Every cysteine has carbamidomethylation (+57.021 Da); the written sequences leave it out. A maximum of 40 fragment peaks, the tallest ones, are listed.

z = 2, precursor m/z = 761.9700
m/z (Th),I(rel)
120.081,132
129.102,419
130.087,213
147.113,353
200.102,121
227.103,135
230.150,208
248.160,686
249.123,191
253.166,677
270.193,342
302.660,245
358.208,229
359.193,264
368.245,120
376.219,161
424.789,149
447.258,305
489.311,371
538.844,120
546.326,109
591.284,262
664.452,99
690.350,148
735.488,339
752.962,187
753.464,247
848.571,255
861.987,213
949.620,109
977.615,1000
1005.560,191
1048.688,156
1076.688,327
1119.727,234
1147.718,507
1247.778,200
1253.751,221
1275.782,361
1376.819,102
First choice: IRPLLAALEVAQTK
P(correct): 99%
Modifications: none
Elemental formula: C69H123N19O19
Theoretical neutral mass: 1521.9243 Da
Precursor mass error: +0.8 ppm
Explained intensity: 86%
Bond coverage: 9 of 13
Protein match: Endophilin B2 (EmuJ_000060900, A0A087VXH4)
Protein's organism: Echinococcus multilocularis
Precursor neutral mass: 1521.925 Da
Peak labels:
| m/z | ion |
|---|---|
| 977.615 | b9 |
| 248.160 | y2 |
| 253.166 | b2-NH3 |
| 1147.718 | b11 |
| 129.102 | y1-H2O |
| 489.311 | b9 2+ |
| 1275.782 | b12 |
| 147.113 | y1 |
| 270.193 | b2 |
| 735.488 | b7 |
| 1076.688 | b10 |
| 447.258 | y4 |
| 359.193 | y3-NH3 |
| 848.571 | b8 |
| 753.464 | precursor-NH3 2+ |
| 1119.727 | a11 |
| 358.208 | y3-H2O |
| 1253.751 | y12 |
| 130.087 | y1-NH3 |
| 230.150 | y2-H2O |
| 1247.778 | a12 |
| 752.962 | precursor-H2O 2+ |
| 376.219 | y3 |
| 1048.688 | a10 |
| 424.789 | b8 2+ |
| 200.102 | int(AQ) |
| 538.844 | b10 2+ |
| 368.245 | b7 2+ |
| 546.326 | y5 |
| 949.620 | a9 |
| 1376.819 | b13 |
| 664.452 | b6 |

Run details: The sample comes from Echinococcus multilocularis. Sample details: material: metacestode vesicle tissue; method: nanoLC C18, Q Exactive, data-dependent label-free. Proteolysis: trypsin. The peptide ions were fragmented by HCD.